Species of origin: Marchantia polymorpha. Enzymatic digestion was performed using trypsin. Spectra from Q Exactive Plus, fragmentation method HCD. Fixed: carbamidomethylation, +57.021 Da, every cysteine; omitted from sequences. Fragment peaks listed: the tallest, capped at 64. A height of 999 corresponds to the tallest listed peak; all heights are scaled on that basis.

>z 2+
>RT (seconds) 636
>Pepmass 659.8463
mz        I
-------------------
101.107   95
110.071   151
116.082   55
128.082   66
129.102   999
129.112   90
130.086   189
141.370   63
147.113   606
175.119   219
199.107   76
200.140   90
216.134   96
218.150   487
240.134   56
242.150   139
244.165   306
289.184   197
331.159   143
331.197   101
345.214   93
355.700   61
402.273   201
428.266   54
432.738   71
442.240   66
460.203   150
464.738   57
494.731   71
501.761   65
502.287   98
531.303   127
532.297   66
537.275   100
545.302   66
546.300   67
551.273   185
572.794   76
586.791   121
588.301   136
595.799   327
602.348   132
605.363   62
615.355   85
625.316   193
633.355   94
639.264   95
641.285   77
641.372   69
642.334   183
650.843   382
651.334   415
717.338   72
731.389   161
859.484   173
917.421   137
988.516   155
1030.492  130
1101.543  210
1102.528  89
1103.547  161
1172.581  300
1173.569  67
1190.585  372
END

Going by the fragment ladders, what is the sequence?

The precursor at m/z 659.8463, charge 2+, has a neutral mass of 1317.678 Da.

From the C-terminus, the y series, with water plus one proton (19.018) as its origin:
y1 147.113: +128.095 = K
y2 218.150: +71.037 = A
y3 289.184: +71.034 = A
y4 402.273: +113.089 = L/I
y5 531.303: +129.030 = E
y6 602.348: +71.045 = A
y7 731.389: +129.041 = E
y8 859.484: +128.095 = K
y9 988.516: +129.032 = E
y10 1103.547: +115.031 = D
y11 1190.585: +87.038 = S
Difference between MH+ and the last y ion: 128.10 = K

From the N-terminus, the b series, with one proton (1.007) as its origin:
b2 216.134: +215.127 = possibly K + S
b3 331.159: +115.025 = D
b4 460.203: +129.044 = E
b5 588.301: +128.098 = K
b6 717.338: +129.037 = E
b8 917.421: +200.083 = possibly A + E
b9 1030.492: +113.071 = L/I
b10 1101.543: +71.051 = A
b11 1172.581: +71.038 = A
Final b -> MH+ less water: 128.09 = K

The peptide KSDEKEAELAAK is the match, with a theoretical mass of 1317.678 Da. The masses do not tell L from I, so that choice is not read from the ladders.

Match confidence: confident, 99%
Ion assignments:
| m/z | ion |
|---|---|
| 129.102 | y1-H2O |
| 147.113 | y1 |
| 218.150 | y2 |
| 651.334 | prec-NH3²⁺ |
| 650.843 | prec-H2O²⁺ |
| 1190.585 | y11 |
| 595.799 | y11²⁺ |
| 1172.581 | b11 |
| 1101.543 | b10 |
| 402.273 | y4 |
| 289.184 | y3 |
| 130.086 | y1-NH3 |
| 551.273 | b10²⁺ |
| 859.484 | y8 |
| 731.389 | y7 |
| 1103.547 | y10 |
| 988.516 | y9 |
| 460.203 | b4 |
| 331.159 | b3 |
| 917.421 | b8 |
| 588.301 | b5 |
| 602.348 | y6 |
| 1030.492 | b9 |
| 531.303 | y5 |
| 586.791 | b11²⁺ |
| 216.134 | b2 |
| 101.107 | a1 |
| 200.140 | y2-H2O |
| 199.107 | b2-NH3 |
| 717.338 | b6 |
| 1173.569 | y11-NH3 |